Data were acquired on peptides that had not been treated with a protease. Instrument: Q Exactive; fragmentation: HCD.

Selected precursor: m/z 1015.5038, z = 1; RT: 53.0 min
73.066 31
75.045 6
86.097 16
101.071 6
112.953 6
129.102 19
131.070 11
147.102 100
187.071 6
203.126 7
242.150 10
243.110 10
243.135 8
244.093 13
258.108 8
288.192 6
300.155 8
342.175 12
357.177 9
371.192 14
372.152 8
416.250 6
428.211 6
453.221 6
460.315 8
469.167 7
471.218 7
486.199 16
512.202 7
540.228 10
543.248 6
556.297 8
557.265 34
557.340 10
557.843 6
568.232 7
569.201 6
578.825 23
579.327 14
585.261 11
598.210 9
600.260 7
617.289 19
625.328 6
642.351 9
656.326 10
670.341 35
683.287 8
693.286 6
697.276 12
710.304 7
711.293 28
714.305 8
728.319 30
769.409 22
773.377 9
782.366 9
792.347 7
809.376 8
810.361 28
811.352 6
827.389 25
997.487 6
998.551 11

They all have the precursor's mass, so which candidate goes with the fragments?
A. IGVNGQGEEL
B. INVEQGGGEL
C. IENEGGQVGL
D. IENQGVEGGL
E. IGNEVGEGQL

(C)
Matched fragment ions of the b and y series: 0 for A, 0 for B, 8 for C, 4 for D and 0 for E.

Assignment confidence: 99%
Peak labels: 86.097 imm L/I, 101.071 imm Q, 243.110 internal-GGQ, 243.135 b2+, 244.093 internal-EGG, 288.192 y3+, 342.175 internal-GGQV, 357.177 b3+, 372.152 internal-EGGQ, 416.250 y4+, 600.260 b6+, 710.304 b7-H2O+, 711.293 b7-NH3+, 728.319 b7+, 773.377 y8+, 809.376 b8-H2O+, 810.361 b8-NH3+, 827.389 b8+, 997.487 precursor-H2O+